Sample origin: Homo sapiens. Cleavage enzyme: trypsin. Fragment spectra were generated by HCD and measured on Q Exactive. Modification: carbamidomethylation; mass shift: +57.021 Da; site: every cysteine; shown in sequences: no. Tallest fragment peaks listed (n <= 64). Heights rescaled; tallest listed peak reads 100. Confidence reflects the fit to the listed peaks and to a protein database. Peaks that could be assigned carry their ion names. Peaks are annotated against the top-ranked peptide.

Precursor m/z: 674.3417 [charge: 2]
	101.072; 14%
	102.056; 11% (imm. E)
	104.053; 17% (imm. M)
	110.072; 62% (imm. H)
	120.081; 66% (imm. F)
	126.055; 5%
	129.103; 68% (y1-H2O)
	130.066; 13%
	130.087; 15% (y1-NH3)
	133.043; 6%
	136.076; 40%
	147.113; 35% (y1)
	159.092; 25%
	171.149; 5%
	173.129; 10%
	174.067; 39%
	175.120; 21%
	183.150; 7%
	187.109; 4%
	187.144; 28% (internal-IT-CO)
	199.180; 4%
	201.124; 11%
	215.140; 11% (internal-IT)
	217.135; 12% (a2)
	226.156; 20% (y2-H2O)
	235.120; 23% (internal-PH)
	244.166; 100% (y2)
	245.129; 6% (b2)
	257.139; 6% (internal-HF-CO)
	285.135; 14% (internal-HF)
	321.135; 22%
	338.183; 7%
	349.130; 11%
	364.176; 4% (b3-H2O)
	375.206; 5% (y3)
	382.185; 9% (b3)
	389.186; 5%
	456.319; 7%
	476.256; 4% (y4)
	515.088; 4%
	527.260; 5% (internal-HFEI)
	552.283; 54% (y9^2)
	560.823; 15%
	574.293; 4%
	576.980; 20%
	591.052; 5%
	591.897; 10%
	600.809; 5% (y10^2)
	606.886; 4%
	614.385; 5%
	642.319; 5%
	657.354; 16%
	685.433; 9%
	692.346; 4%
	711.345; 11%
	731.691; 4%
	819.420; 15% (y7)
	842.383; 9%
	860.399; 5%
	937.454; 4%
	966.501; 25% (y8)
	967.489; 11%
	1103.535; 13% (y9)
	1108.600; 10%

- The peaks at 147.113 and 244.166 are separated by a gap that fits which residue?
  Gap: 97.053 | Match: proline (P) | Residue mass: 97.053

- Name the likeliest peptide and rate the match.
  {"FPHFEITTMPK": "99%"}

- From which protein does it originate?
  BCL-6 corepressor-like protein 1 (BCORL1, Q5H9F3), residues 1717 to 1727.